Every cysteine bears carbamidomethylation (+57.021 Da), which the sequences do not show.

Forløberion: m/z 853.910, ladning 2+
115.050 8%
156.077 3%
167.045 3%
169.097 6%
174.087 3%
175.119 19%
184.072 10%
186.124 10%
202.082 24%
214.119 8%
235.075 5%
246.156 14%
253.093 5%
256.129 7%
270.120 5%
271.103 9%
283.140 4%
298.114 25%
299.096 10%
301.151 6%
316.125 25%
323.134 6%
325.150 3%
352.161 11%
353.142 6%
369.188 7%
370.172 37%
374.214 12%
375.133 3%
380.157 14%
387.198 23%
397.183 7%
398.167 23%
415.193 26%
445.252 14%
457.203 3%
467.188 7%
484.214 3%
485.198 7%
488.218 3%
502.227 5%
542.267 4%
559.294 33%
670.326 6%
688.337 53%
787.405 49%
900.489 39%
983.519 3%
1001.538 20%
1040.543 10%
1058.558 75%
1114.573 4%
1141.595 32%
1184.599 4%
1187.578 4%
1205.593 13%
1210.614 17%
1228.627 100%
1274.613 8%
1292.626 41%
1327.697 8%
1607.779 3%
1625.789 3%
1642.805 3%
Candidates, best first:
#1 GGSNVSM[+15.9949]GTLVENAQAR (99%)
Calculated monoisotopic mass: 1705.8053 Da | Intensity explained: 82% | Cleavages seen: 15 of 16 | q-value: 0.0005
Ion assignments:
| m/z | ion |
|---|---|
| 115.05 | b(2) |
| 174.09 | a(3) |
| 175.12 | y(1) |
| 184.07 | b(3)-H2O |
| 186.12 | int(NV-CO) |
| 202.08 | b(3) |
| 214.12 | int(NV) |
| 235.08 | int(SM[+15.9949]) |
| 246.16 | y(2) |
| 283.14 | int(SNV-H2O) |
| 298.11 | b(4)-H2O |
| 299.10 | b(4)-NH3 |
| 301.15 | int(SNV) |
| 316.13 | b(4) |
| 374.21 | y(3) |
| 387.20 | a(5) |
| 397.18 | b(5)-H2O |
| 398.17 | b(5)-NH3 |
| 415.19 | b(5) |
| 445.25 | y(4) |
| 484.21 | b(6)-H2O |
| 485.20 | b(6)-NH3 |
| 502.23 | b(6) |
| 542.27 | y(5)-NH3 |
| 559.29 | y(5) |
| 670.33 | y(6)-H2O |
| 688.34 | y(6) |
| 787.41 | y(7) |
| 900.49 | y(8) |
| 983.52 | y(9)-H2O |
| 1001.54 | y(9) |
| 1040.54 | y(10)-H2O |
| 1058.56 | y(10) |
| 1141.60 | y(11)-CH4SO |
| 1187.58 | y(11)-H2O |
| 1205.59 | y(11) |
| 1228.63 | y(12)-CH4SO |
| 1274.61 | y(12)-H2O |
| 1292.63 | y(12) |
| 1327.70 | y(13)-CH4SO |

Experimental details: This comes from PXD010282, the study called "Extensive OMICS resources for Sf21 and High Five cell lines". The study's record names Spodoptera frugiperda and Trichoplusia ni. Proteogenomic resource study building genome assemblies and gene predictions for the insect cell lines Sf21 (Spodoptera frugiperda) and High Five (Trichoplusia ni). Deep proteomes of each cell line were acquired to validate predicted genes; there is no experimental treatment. Protease: trypsin. Multiply charged fragments may be listed at their singly charged m/z, since the data were charge-deconvoluted.